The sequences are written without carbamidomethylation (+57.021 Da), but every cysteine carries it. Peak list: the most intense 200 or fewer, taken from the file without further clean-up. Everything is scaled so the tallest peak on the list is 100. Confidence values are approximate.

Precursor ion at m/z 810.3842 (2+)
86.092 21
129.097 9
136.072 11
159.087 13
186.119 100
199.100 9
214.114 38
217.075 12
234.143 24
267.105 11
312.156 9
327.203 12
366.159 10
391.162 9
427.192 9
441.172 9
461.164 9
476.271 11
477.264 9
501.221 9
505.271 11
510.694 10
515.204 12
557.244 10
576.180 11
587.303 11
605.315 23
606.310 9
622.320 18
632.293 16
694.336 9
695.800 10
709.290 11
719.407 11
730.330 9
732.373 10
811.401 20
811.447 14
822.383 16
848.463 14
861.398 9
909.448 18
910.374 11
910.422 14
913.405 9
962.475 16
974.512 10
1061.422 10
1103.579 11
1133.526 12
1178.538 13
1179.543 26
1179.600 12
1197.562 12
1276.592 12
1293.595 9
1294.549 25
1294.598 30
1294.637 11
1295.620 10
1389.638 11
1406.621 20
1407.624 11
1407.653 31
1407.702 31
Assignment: NVLDSEDEIEELSK
Reliability: high
Calculated monoisotopic mass: 1618.7574 Da
Mass error: -2.2 ppm
Intensity explained: 13%
Backbone bonds with an ion: 6 of 13
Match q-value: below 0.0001
Source protein: Chitinase domain-containing protein 1 (CHID1, Q9BWS9)
Precursor neutral mass: 1618.754 Da
Assigned peaks: y2 = 234.14; y4 = 476.27; y5 = 605.32; y8 = 962.48; y10 = 1178.54; y11 = 1293.60; b3 = 327.20; y5-H2O = 587.30; y12-NH3 = 1389.64

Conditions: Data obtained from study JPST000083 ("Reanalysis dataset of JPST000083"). Taxon: Homo sapiens. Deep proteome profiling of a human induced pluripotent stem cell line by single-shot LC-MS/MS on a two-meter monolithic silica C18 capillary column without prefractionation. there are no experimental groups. Experimental condition: strain: 414C2 induced pluripotent stem cell line; material: cells. Proteins were digested with trypsin. Source instrument: TripleTOF 5600.